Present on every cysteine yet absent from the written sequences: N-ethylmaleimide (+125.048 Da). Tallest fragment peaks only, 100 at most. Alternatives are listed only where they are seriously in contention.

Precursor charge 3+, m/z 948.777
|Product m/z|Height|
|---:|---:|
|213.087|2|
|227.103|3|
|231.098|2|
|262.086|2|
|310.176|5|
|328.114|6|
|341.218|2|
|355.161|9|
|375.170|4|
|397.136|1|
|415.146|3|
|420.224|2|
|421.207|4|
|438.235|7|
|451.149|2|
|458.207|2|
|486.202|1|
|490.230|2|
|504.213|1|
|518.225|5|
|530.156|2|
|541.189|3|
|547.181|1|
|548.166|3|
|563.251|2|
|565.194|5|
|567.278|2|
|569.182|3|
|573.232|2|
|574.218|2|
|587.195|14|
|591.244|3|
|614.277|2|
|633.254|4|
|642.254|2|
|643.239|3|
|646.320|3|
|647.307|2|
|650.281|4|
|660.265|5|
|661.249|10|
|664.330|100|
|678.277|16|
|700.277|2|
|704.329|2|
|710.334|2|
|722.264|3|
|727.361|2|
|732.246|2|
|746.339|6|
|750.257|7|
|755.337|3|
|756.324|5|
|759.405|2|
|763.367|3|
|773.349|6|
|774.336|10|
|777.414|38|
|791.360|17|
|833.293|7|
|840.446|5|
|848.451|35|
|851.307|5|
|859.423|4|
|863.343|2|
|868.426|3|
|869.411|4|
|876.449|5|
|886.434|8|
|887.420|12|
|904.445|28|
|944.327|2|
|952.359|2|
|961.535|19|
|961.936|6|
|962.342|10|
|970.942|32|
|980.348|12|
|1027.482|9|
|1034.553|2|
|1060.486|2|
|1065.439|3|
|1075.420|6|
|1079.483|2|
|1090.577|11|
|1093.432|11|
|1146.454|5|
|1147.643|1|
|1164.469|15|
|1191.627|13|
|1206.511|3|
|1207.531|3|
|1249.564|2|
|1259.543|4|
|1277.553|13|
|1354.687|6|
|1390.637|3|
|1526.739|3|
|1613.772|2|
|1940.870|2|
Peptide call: SSEM(+15.99)NILLPDDSGDYTELALPEQYK, 99%
Formula: C123H190N28O47S; Calculated monoisotopic mass: 2843.3059 Da; Explained intensity: 73%; Backbone bonds with an ion: 17 of 24; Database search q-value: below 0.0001; Protein match: Adenylyl cyclase-associated protein (capt, Q9VPX6); Location: 742-766; Protein's organism: Drosophila melanogaster; Measured neutral mass: 2843.309 Da
Ions assigned: {"213.087": "int. PD", "227.103": "int. PE", "231.098": "int. TE", "262.086": "int. M(+15.99)N", "310.176": "y2", "328.114": "int. PDD", "341.218": "int. NIL", "355.161": "int. PEQ", "375.170": "int. M(+15.99)NI", "415.146": "int. PDDS", "420.224": "y3-H2O", "421.207": "y3-NH3", "438.235": "y3", "451.149": "b4", "504.213": "int. EM(+15.99)NI", "518.225": "int. PEQY", "547.181": "b5-H2O", "548.166": "b5-NH3", "565.194": "b5", "567.278": "y4", "587.195": "int. PDDSGD", "614.277": "b6-CH4SO", "646.320": "y5-H2O", "647.307": "y5-NH3", "650.281": "a6", "660.265": "b6-H2O", "661.249": "b6-NH3", "664.330": "y5", "678.277": "b6", "727.361": "b7-CH4SO", "759.405": "y6-H2O", "763.367": "a7", "773.349": "b7-H2O", "774.336": "b7-NH3", "777.414": "y6", "791.360": "b7", "840.446": "b8-CH4SO", "848.451": "y7", "876.449": "a8", "886.434": "b8-H2O", "887.420": "b8-NH3", "904.445": "b8", "961.535": "y8", "961.936": "y17-H2O 2+", "970.942": "y17 2+", "1027.482": "y18 2+", "1090.577": "y9", "1191.627": "y10", "1354.687": "y11", "1526.739": "y13", "1613.772": "y14", "1940.870": "y17"}

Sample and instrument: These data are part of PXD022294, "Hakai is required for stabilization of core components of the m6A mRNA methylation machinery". Biological source: Drosophila melanogaster. Recorded for this sample: strain: S2R+; material: cells; genotype: control knockdown (lacZ dsRNA). Digest: trypsin. MS instrument: Q Exactive Plus | fragmentation: HCD.